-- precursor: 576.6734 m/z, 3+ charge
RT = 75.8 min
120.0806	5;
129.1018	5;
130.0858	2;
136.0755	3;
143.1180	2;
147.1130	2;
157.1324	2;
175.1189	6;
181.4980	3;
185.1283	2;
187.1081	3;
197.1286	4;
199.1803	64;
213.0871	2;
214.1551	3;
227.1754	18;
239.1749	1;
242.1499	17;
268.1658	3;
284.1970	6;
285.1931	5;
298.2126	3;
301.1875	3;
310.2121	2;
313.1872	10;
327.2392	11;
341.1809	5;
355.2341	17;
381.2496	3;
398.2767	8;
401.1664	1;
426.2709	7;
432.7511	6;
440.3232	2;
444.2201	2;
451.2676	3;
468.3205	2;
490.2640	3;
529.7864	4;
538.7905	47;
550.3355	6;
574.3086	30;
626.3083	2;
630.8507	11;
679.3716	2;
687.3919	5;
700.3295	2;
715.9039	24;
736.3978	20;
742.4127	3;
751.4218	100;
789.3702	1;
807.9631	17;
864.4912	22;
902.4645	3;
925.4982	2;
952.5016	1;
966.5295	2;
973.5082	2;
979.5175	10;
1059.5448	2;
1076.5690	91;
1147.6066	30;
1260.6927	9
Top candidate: IIAGLLAPDKGEVYIR, probability 0.99
Formula: C80H134N20O22; Monoisotopic mass: 1726.9982 Da; Error: +0.1 ppm; From protein: Protein TRIGALACTOSYLDIACYLGLYCEROL 3 (KIW84_033443, A0A9D4XVZ3); Location: 131-146; Protein's organism: Pisum sativum; Observed mass: 1726.998 Da; Order not fixed by the main ion series: Y14-I15
Explained peaks: 175.1189 [y1], 451.2676 [y3], 550.3355 [y4], 679.3716 [y5], 736.3978 [y6], 864.4912 [y7], 432.7511 [y7^2+], 979.5175 [y8], 490.2640 [y8^2+], 1076.5690 [y9], 538.7905 [y9^2+], 1147.6066 [y10], 574.3086 [y10^2+], 1260.6927 [y11], 630.8507 [y11^2+], 687.3919 [y12^2+], 715.9039 [y13^2+], 751.4218 [y14^2+], 807.9631 [y15^2+], 227.1754 [b2], 298.2126 [b3], 355.2341 [b4], 468.3205 [b5], 1059.5448 [y9-NH3], 529.7864 [y9-H2O^2+], 742.4127 [y14-H2O^2+], 199.1803 [a2], 327.2392 [a4], 440.3232 [a5], 157.1324 [int. IA-CO], 185.1283 [int. IA], 213.0871 [int. PD], 242.1499 [int. IAG], 284.1970 [int. GLL], 341.1809 [int. PDK], 136.0755 [imm Y]

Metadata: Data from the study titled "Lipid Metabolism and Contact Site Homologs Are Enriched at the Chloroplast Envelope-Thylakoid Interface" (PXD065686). The origin of the sample is Lathyrus oleraceus. Digestion was done with trypsin. MS/MS acquired on Orbitrap Eclipse.